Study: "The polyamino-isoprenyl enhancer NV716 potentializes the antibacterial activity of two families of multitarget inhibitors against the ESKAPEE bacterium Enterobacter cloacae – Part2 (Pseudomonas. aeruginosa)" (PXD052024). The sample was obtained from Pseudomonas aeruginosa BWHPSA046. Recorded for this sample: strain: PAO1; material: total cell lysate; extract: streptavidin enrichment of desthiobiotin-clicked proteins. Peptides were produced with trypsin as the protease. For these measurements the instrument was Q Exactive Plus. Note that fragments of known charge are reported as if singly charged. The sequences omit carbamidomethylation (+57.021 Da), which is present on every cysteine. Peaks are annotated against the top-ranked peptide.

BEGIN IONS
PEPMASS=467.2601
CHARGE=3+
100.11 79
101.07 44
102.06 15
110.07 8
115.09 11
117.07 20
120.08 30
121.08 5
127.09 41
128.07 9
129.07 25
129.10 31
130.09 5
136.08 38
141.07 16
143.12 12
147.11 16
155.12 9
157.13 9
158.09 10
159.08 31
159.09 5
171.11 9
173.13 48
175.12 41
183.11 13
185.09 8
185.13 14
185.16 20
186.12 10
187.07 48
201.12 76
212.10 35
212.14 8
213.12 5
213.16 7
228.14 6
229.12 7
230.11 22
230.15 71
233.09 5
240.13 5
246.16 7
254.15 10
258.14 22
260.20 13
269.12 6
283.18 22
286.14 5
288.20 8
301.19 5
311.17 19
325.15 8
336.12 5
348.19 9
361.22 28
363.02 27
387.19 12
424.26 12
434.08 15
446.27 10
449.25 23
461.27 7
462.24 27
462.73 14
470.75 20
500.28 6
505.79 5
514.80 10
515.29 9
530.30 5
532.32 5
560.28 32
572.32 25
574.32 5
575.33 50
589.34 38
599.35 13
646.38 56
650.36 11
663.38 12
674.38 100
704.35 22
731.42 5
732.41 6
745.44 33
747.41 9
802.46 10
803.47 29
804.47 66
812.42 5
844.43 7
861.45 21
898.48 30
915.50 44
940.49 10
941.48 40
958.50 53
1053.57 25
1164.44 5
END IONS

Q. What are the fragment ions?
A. {"101.07": "a2", "129.07": "b2", "158.09": "y1-NH3", "175.12": "y1", "212.10": "b3-H2O", "230.11": "b3", "269.12": "int PNG", "311.17": "b4-H2O", "361.22": "y3", "424.26": "b5-H2O", "470.75": "y9-H2O 2+", "515.29": "y4-NH3", "532.32": "y4", "572.32": "y5-NH3", "589.34": "y5", "747.41": "y7", "844.43": "y8-NH3", "861.45": "y8", "940.49": "y9-H2O", "941.48": "y9-NH3", "958.50": "y9", "1053.57": "y10-H2O"}

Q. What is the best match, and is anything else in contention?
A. GATVLPNGTGK(+43.01)SVR (prob. 0.90)